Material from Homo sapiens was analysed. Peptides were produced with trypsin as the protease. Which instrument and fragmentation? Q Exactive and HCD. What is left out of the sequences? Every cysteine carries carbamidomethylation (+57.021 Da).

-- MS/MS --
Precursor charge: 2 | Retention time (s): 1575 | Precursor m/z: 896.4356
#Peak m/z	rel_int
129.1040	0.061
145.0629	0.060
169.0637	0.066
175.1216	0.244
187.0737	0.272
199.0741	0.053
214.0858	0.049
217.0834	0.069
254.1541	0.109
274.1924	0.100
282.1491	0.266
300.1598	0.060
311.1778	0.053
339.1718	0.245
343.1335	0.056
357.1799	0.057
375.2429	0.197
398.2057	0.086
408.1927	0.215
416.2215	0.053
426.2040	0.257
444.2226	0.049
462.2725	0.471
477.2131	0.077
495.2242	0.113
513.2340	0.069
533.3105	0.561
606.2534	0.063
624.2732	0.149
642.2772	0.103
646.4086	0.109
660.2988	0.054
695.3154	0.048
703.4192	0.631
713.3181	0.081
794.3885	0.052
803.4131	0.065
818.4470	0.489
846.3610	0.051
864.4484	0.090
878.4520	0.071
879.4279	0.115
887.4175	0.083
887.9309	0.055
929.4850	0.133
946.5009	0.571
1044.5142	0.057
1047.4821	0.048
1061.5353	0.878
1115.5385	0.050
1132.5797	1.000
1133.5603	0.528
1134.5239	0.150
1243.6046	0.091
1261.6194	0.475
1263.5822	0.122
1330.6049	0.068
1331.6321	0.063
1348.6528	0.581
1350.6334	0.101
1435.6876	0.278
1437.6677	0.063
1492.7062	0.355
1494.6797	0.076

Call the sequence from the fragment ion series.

The precursor ion (m/z 896.4356, charge 2+) has a neutral mass of 1790.857 Da.

y series, read from the C-terminus, beginning at water plus a proton (19.018):
y1 175.1216: +156.1038 = R
y2 274.1924: +99.0708 = V
y3 375.2429: +101.0505 = T
y4 462.2725: +87.0296 = S
y5 533.3105: +71.0380 = A
y7 703.4192: +170.1087 = a gap that could be A + V, or G + L/I
y8 818.4470: +115.0278 = D
y9 946.5009: +128.0539 = Q
y10 1061.5353: +115.0344 = D
y11 1132.5797: +71.0444 = A
y12 1261.6194: +129.0397 = E
y13 1348.6528: +87.0334 = S
y14 1435.6876: +87.0348 = S
y15 1492.7062: +57.0186 = G
Step from the last y ion to MH+: 299.16 = a gap that could be L/I + W

b series, read from the N-terminus, starting from a proton (1.007):
b? 187.0737: +186.0664 = a gap that could be W, or A + D, or E + G
b? 300.1598: +113.0861 = L/I
b? 357.1799: +57.0201 = G
b? 660.2988: +303.1189 = a gap that could be M(+15.99) + R
b? 846.3610: +186.0622 = a gap that could be W, or A + D, or E + G
b? 1330.6049: +484.2439 = residues left unassigned

That gives <gap 186.0664>LGSSEADQD<gap 170.1087>ASTVR; these steps do not settle the rest. Leu and Ile weigh the same, so both are written L.

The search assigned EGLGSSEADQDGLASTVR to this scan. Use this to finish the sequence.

- EG: calculated 186.064, observed 186.0664
- GL: calculated 170.106, observed 170.1087
The peptide's calculated mass is 1790.828 Da.

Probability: 0.99
Annotated peaks: 175.1216 is y1+ | 274.1924 is y2+ | 375.2429 is y3+ | 462.2725 is y4+ | 533.3105 is y5+ | 703.4192 is y7+ | 818.4470 is y8+ | 946.5009 is y9+ | 1061.5353 is y10+ | 1132.5797 is y11+ | 1261.6194 is y12+ | 1348.6528 is y13+ | 1435.6876 is y14+ | 1492.7062 is y15+ | 187.0737 is b2+ | 300.1598 is b3+ | 357.1799 is b4+ | 660.2988 is b7+ | 846.3610 is b9+ | 1330.6049 is b14+ | 929.4850 is y9-NH3+ | 1044.5142 is y10-NH3+ | 1115.5385 is y11-NH3+ | 1243.6046 is y12-H2O+ | 1331.6321 is y13-NH3+ | 794.3885 is y16-H2O++ | 169.0637 is b2-H2O+ | 282.1491 is b3-H2O+ | 339.1718 is b4-H2O+ | 426.2040 is b5-H2O+ | 513.2340 is b6-H2O+ | 642.2772 is b7-H2O+ | 713.3181 is b8-H2O+ | 145.0629 is internal-GS | 199.0741 is internal-SE-H2O | 217.0834 is internal-SE